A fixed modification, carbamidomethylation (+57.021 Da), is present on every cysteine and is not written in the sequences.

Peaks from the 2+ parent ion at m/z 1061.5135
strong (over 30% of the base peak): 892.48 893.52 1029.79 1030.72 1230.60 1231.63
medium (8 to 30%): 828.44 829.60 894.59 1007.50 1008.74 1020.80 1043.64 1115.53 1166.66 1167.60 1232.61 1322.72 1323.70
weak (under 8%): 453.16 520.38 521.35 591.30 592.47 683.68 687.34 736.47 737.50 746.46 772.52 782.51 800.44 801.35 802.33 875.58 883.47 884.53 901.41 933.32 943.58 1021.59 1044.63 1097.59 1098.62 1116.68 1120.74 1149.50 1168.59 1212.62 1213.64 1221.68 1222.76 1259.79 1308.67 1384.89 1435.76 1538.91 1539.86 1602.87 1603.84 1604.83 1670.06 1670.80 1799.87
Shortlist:
1. HSVESM[Oxidation]ITTLDPGM[Oxidation]APYIK, confident, 99%
Theoretical neutral mass: 2121.0122 Da; Intensity explained: 59%; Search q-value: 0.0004; Source protein: Protein PRRC1 (PRRC1, Q96M27); Location: 235-253; Taxon: Homo sapiens
Fragment ions: 453.16 is b4; 520.38 is y4; 591.30 is y5; 687.34 is b6; 772.52 is a7; 782.51 is b7-18; 800.44 is b7; 883.47 is b8-18; 892.48 is y8; 893.52 is y8 isotope; 901.41 is b8; 1007.50 is y9; 1097.59 is b10-18; 1098.62 is b10-18 isotope; 1115.53 is b10; 1116.68 is b10 isotope; 1212.62 is b11-18; 1213.64 is b11-18 isotope; 1221.68 is y11; 1230.60 is b11; 1231.63 is b11 isotope; 1322.72 is y12; 1323.70 is y12 isotope; 1435.76 is y13; 1602.87 is b15; 1603.84 is b15 isotope

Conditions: Species: Homo sapiens. Sample details: strain: MCF-7; material: cells; extract: immunoprecipitate, in-gel trypsin digest. Proteolysis was carried out with trypsin. The fragment scans are low resolution (about ±0.5 m/z).